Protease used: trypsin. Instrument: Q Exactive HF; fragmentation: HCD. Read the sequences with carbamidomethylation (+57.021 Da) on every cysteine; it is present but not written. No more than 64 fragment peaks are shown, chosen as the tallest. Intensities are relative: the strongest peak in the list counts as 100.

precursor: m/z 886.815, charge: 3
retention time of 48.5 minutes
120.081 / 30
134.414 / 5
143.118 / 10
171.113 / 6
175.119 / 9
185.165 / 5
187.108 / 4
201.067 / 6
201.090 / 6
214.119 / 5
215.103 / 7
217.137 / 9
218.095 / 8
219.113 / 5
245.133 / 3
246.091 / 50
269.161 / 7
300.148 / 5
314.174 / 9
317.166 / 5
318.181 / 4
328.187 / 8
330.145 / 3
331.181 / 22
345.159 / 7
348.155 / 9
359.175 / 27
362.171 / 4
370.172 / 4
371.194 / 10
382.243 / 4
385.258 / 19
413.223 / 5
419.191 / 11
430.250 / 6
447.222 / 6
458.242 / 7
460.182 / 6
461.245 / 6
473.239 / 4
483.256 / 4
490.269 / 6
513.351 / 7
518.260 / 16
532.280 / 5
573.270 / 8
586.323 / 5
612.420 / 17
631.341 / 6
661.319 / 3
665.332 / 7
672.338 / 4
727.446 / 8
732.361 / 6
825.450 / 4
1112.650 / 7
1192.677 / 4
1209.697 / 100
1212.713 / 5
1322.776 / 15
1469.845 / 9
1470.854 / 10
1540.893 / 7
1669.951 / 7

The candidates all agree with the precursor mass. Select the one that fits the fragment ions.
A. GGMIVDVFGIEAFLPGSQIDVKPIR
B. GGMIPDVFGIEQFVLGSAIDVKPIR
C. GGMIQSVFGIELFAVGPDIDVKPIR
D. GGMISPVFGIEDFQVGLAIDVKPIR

Which one? A, GGMIVDVFGIEAFLPGSQIDVKPIR. Totals of matched b and y ions: 15 for A, 7 for B, 7 for C and 7 for D.

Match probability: 0.99
Labelled peaks:
1209.697,y11
246.091,b3
120.081,immonium F
359.175,b4
331.181,a4
385.258,y3
612.420,y5
1322.776,y12
419.191,int. DVFG
143.118,int. GI-CO
1470.854,y13 isotope
371.194,int. GIEA
348.155,int. EAF
175.119,y1
217.137,int. MI-CO
1469.845,y13
573.270,b6
328.187,int. IVD
727.446,y6
218.095,a3
513.351,y4
1112.650,y10
458.242,b5
215.103,int. VD
1540.893,y14
171.113,int. GI
447.222,int. FGIE
430.250,a5
219.113,int. AF
187.108,int. VD-CO
370.172,int. PGSQ
483.256,int. PGSQI
672.338,b7
362.171,int. DVF
1192.677,y11-NH3
318.181,int. FGI
330.145,int. EAF-H2O
245.133,int. MI